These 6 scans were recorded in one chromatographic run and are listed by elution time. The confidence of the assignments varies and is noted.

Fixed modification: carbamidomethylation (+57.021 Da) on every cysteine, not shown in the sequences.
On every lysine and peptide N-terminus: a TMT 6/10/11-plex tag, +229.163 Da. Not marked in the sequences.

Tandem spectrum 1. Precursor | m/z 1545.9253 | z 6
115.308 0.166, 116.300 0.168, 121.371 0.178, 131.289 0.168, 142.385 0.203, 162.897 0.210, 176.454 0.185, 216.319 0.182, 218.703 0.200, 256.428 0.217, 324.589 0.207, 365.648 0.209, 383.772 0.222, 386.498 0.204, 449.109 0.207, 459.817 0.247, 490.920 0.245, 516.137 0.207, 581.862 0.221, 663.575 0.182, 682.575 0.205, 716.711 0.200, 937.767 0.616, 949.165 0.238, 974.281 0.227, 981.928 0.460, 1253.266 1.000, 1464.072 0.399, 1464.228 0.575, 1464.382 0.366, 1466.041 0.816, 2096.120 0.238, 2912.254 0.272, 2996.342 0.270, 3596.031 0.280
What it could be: no confident match

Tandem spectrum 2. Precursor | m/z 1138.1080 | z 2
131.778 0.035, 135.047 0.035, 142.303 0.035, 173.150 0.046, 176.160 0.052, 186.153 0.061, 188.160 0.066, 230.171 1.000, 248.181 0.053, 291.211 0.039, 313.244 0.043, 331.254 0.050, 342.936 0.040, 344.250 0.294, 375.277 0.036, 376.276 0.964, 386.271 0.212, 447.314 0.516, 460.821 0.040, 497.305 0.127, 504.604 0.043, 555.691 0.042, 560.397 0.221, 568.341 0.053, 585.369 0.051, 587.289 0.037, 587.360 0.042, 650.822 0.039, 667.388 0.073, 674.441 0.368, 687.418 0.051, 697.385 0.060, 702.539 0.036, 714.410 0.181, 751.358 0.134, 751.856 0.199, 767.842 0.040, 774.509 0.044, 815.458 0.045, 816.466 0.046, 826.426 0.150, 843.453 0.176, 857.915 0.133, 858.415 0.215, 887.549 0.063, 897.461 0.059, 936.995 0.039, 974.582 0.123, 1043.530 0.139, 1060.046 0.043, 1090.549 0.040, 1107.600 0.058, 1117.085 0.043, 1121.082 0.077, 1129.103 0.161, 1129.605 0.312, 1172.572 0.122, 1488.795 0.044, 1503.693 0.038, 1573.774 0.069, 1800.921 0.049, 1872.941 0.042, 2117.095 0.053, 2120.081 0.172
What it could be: no confident match

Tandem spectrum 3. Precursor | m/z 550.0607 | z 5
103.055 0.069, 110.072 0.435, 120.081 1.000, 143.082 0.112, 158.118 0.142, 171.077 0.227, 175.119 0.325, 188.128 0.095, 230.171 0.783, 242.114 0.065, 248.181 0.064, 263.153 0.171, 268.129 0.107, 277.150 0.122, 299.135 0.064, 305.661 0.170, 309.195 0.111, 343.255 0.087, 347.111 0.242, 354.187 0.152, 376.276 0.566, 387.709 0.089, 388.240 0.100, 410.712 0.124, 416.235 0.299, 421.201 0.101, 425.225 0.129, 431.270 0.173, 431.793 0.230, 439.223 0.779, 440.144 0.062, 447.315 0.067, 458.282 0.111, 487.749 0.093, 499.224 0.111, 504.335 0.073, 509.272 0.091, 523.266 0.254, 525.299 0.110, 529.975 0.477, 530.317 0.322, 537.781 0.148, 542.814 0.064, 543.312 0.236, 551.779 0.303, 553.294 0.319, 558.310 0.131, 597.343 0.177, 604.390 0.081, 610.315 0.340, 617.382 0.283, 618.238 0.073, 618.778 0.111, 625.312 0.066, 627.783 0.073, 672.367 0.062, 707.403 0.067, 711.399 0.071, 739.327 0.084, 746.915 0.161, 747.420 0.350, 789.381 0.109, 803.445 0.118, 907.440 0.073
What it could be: unassigned

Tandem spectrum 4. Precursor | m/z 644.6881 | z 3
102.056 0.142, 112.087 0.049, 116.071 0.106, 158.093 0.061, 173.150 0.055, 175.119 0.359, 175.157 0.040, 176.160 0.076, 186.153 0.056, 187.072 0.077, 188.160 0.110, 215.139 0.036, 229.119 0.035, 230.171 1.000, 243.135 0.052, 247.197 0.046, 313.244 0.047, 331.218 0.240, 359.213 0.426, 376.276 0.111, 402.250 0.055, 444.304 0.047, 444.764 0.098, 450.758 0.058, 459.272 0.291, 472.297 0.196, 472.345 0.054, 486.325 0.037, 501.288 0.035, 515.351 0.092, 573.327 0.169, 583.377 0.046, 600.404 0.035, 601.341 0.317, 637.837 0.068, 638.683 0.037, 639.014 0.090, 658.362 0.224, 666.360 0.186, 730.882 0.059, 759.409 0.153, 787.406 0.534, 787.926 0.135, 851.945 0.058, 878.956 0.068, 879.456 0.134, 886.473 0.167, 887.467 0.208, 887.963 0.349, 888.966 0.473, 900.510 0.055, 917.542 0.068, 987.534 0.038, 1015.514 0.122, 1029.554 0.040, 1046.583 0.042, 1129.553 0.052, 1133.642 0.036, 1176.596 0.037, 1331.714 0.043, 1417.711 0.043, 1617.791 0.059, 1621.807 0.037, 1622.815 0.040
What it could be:
  EELEREQQREK, probability 0.20
  ELEEREQQREK, probability 0.05
Peak annotations (top candidate): {"102.06": "imm. E", "112.09": "imm. R-NH3", "230.17": "intact tag", "331.22": "y3++", "359.21": "b1", "376.28": "y1", "450.76": "y5-NH3++", "459.27": "y5++", "601.34": "b3", "638.68": "precursor-H2O+++", "639.01": "precursor-NH3+++", "666.36": "y8++", "886.47": "b5", "900.51": "y5-NH3", "917.54": "y5", "987.53": "a6", "1015.51": "b6", "1029.55": "y6-NH3", "1046.58": "y6", "1331.71": "y8"}

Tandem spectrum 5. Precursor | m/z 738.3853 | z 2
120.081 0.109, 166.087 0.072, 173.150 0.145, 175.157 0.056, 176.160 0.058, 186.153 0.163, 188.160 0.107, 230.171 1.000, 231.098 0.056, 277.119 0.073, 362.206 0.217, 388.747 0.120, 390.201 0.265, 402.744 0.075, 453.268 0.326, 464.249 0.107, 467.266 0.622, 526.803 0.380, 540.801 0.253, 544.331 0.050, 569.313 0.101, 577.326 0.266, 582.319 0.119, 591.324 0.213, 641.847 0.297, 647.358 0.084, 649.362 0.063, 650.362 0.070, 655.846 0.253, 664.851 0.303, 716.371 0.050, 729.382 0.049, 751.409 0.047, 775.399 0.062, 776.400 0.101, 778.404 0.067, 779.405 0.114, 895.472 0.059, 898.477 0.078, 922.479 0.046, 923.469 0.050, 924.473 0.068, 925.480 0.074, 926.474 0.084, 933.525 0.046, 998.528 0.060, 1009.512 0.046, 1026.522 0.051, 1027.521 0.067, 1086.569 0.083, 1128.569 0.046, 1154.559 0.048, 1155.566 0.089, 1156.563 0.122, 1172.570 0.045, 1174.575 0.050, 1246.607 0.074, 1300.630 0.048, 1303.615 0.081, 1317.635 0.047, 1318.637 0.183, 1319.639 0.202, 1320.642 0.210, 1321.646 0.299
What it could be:
  CGKEFTEF, probability 0.50
Peak annotations: {"120.08": "imm. F", "166.09": "y1", "230.17": "intact tag", "277.12": "y2-H2O", "362.21": "a1", "390.20": "b1", "467.27": "b4++", "540.80": "b5++", "544.33": "GKE internal", "582.32": "b6-H2O++", "591.32": "b6++", "655.85": "b7++", "729.38": "precursor-H2O++", "933.53": "b4", "1086.57": "y7"}

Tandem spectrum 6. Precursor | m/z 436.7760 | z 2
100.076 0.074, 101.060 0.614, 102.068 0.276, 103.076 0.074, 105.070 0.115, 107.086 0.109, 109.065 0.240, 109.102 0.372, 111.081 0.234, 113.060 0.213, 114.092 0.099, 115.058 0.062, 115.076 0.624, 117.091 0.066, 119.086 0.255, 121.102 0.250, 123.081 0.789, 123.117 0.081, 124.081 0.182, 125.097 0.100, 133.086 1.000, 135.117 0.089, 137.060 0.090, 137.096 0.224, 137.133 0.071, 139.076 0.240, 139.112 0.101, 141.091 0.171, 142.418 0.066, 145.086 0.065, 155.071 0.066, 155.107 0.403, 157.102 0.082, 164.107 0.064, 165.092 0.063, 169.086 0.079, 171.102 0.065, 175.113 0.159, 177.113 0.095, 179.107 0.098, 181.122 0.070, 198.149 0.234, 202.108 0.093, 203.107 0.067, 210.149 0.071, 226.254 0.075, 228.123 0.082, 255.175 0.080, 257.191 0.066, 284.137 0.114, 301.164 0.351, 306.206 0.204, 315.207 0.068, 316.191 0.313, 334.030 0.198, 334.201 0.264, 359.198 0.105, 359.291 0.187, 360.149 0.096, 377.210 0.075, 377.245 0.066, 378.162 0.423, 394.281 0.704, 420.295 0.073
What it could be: none found

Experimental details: The sample analysed here came from Mus musculus. The sample: strain: C57BL/6 background; material: tibialis anterior muscle; health: mixed: healthy and Duchenne muscular dystrophy models; time: 16 weeks of age; multiplexed genotypes: wild type, mdx, mdx52 (3 mice each); fraction: IEF fraction 53. The digestion used trypsin. Which instrument and fragmentation? Q Exactive and HCD.